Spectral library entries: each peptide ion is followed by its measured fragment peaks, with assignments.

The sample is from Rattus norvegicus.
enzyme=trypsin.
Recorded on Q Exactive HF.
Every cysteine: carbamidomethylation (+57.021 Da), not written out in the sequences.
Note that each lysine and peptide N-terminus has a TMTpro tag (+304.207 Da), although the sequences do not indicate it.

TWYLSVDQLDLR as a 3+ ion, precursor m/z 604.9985
119.049	3
120.081	3
136.076	74 "imm. Y"
158.092	3 "y1-NH3"
159.092	16 "imm. W"
159.113	17 "SV-CO internal"
175.119	16 "y1"
183.113	3 "LS-H2O internal"
187.087	2
187.108	6 "SV internal"
201.123	5 "LS internal"
230.170	3
244.093	7 "DQ internal"
248.107	6
260.107	7
271.177	4 "y2-NH3"
288.203	63 "y2"
302.135	2 "SVD internal"
305.215	7 "intact tag"
346.176	4
357.177	2 "DQL internal"
362.236	2
388.252	5
403.230	9 "y3"
406.262	32 "b1"
418.299	7
423.289	6
451.320	15
463.284	2
472.204	3 "DQLD internal"
480.310	4
516.315	9 "y4"
517.367	7
548.316	3
562.351	2
564.347	15 "a2"
574.331	10 "b2-H2O"
579.379	4
592.342	77 "b2"
598.353	3
626.347	6
627.346	11 "y5-NH3"
644.373	35 "y5"
646.411	10
676.395	3
693.421	6
711.378	3
727.410	37 "a3"
737.395	2 "b3-H2O"
742.373	5 "y6-NH3"
747.460	3
755.405	100 "b3"
759.400	70 "y6"
775.452	21
840.500	3 "a4"
858.468	25 "y7"
868.490	16 "b4"
888.536	3
927.478	5
937.511	25 "b5-H2O"
945.498	65 "y8"
955.524	9 "b5"
1040.573	3 "y9-H2O"
1058.585	15 "y9"
Chance of being right: 99%